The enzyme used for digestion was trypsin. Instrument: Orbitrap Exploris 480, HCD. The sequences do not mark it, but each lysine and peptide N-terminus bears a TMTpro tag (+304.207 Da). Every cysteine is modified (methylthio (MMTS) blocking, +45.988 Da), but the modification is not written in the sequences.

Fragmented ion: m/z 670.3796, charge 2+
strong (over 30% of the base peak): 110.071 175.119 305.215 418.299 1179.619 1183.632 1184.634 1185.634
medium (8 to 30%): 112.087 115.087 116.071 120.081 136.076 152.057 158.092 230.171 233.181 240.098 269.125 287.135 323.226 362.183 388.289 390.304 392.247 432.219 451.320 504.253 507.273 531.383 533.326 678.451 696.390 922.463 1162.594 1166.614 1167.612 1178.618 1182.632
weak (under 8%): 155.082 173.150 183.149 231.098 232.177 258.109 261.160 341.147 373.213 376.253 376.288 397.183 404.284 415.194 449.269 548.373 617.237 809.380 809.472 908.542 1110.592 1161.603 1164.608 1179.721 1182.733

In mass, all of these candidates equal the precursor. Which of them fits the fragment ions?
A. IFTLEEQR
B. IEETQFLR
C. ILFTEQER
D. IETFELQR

ILFTEQER, candidate C.

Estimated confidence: confident
Identified fragments: 112.087 R-NH3 immonium | 120.081 F immonium | 158.092 y1-NH3+ | 175.119 y1+ | 287.135 y2-NH3+ | 305.215 tag ion | 390.304 a1+ | 415.194 y3-NH3+ | 418.299 b1+ | 432.219 y3+ | 531.383 b2+ | 678.451 b3+ | 809.380 y6+ | 908.542 b5+ | 922.463 y7+